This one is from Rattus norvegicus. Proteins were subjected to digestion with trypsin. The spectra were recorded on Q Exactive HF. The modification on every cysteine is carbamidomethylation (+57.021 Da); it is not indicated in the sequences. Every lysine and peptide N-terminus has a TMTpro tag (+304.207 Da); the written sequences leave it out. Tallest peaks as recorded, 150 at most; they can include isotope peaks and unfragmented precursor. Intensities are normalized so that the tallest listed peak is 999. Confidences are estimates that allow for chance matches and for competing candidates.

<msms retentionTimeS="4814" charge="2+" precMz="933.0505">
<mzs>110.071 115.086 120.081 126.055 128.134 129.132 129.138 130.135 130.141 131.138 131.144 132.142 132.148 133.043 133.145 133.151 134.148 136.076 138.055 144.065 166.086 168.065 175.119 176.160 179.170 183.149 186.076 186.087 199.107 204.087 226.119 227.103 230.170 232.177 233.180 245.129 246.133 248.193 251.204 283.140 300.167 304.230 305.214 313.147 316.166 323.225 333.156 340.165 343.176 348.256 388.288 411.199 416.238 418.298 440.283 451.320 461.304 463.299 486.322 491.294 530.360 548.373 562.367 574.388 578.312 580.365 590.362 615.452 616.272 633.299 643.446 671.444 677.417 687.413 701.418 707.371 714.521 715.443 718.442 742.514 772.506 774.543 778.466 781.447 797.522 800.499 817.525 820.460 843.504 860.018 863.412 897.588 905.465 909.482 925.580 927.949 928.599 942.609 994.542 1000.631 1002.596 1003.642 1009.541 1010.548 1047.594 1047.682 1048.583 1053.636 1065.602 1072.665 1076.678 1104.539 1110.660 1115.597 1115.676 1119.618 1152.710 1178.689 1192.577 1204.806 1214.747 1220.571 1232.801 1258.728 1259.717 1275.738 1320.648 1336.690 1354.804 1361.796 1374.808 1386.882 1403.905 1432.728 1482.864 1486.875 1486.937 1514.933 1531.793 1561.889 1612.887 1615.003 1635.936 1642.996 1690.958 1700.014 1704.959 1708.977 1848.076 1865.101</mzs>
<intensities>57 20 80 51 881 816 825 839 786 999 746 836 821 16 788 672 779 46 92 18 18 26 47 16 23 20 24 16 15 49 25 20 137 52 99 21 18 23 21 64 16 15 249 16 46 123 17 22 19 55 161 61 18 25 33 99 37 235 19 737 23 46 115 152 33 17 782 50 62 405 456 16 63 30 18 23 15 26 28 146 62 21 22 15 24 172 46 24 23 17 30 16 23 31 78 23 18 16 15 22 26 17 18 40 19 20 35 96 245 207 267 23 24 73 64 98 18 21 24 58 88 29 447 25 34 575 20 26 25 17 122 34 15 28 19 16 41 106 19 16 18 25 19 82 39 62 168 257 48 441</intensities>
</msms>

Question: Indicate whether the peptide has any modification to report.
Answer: No reportable modification.

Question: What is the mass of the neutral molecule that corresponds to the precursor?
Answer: A neutral mass of 1864.086 Da follows from (m/z − 1.00728) × 2.

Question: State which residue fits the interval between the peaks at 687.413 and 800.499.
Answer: The spacing of 113.086 matches leucine or isoleucine (L/I), whose residue mass is 113.084.

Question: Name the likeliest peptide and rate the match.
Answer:
1. WVPIKPGQQGF | 0.99

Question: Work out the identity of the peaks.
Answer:
* 166.086 = y1 +F
* 633.299 = y6
* 1065.602 = y7 +K
* 1178.689 = y8 +I
* 1275.738 = y9 +P
* 1374.808 = y10 +V
* 491.294 = b1 +W
* 590.362 = b2 +V
* 687.413 = b3 +P
* 800.499 = b4 +I
* 1232.801 = b5 +K
* 1386.882 = b7 +PG
* 1514.933 = b8 +Q
* 1642.996 = b9 +Q
* 1700.014 = b10 +G
* 333.156 = y3-H2O
* 616.272 = y6-NH3
* 1048.583 = y7-NH3
* 463.299 = a1
* 562.367 = a2
* 772.506 = a4
* 1204.806 = a5
* 1486.937 = a8
* 1615.003 = a9
* 1865.101 = precursor
* 186.087 = GQ internal
* 283.140 = PGQ internal
* 411.199 = PGQQ internal
* 530.360 = KP internal
* 643.446 = PIK internal
* 715.443 = KPGQ internal
* 742.514 = VPIK internal
* 797.522 = PIKPG internal
* 925.580 = PIKPGQ internal
* 120.081 = imm F
* 305.214 = cleaved tag
* 128.134 = tag reporter
* 129.132 = tag reporter
* 129.138 = tag reporter
* 130.135 = tag reporter
* 130.141 = tag reporter
* 131.138 = tag reporter
* 131.144 = tag reporter
* 132.142 = tag reporter
* 132.148 = tag reporter
* 133.145 = tag reporter
* 133.151 = tag reporter
* 134.148 = tag reporter

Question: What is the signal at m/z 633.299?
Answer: Assignment for m/z 633.299: y6, i.e. the last 6 residues (PGQQGF), charge 1+.

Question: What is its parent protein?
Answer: Ena/VASP-like protein (Evl, O08719), residues 29 to 39; number of other genes with the same peptide: 1.

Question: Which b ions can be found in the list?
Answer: b1, b2, b3, b4, b5, b7, b8, b9 and b10.